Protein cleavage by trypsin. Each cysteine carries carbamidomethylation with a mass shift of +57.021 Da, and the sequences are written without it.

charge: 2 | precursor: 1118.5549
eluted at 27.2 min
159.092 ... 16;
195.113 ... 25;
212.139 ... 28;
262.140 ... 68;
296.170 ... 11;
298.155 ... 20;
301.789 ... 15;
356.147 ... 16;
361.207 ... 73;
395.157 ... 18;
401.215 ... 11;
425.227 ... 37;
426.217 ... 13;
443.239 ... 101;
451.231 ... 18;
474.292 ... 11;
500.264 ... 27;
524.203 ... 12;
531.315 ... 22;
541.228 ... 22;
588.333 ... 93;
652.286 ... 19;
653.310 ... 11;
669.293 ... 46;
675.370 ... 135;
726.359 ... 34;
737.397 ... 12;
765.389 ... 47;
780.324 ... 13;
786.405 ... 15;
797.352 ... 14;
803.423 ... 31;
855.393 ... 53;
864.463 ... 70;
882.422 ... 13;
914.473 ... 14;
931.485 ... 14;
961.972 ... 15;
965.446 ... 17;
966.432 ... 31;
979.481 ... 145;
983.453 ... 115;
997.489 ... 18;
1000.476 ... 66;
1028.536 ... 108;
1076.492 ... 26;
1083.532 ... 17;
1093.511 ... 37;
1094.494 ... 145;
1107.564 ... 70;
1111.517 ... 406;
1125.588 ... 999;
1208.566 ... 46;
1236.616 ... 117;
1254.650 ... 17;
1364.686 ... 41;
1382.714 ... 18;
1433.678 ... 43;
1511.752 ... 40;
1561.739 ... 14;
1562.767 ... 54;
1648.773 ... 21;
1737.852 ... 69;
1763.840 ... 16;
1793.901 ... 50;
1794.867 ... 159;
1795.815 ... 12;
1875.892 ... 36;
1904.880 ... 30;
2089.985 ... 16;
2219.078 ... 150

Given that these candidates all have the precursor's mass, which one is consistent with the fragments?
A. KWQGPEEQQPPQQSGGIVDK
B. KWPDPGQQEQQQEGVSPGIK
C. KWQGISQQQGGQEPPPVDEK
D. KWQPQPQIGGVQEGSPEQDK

Choice A, KWQGPEEQQPPQQSGGIVDK. How many b and y ions does each candidate match? 23 for A, 1 for B, 4 for C and 4 for D.

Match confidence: very strong, 99%
Fragment annotation: 159.09 = Imm-W, 195.11 = internal PP, 262.14 = y2, 298.16 = b2-NH3, 356.15 = internal PEE, 361.21 = y3, 425.23 = b3-H2O, 426.22 = b3-NH3, 443.24 = b3, 451.23 = internal QQPP, 474.29 = y4, 500.26 = b4, 531.32 = y5, 588.33 = y6, 653.31 = b11^2+, 675.37 = y7, 726.36 = b6, 786.41 = y8-NH3, 803.42 = y8, 855.39 = b7, 931.49 = y9, 965.45 = b8-H2O, 966.43 = b8-NH3, 979.48 = b18-NH3^2+, 983.45 = b8, 1028.54 = y10, 1093.51 = b9-H2O, 1094.49 = b9-NH3, 1107.56 = y11-H2O, 1111.52 = b9, 1125.59 = y11, 1208.57 = b10, 1236.62 = y12-NH3, 1364.69 = y13-NH3, 1433.68 = b12, 1561.74 = b13, 1648.77 = b14, 1875.89 = b17, 1904.88 = y18-NH3, 2089.99 = b19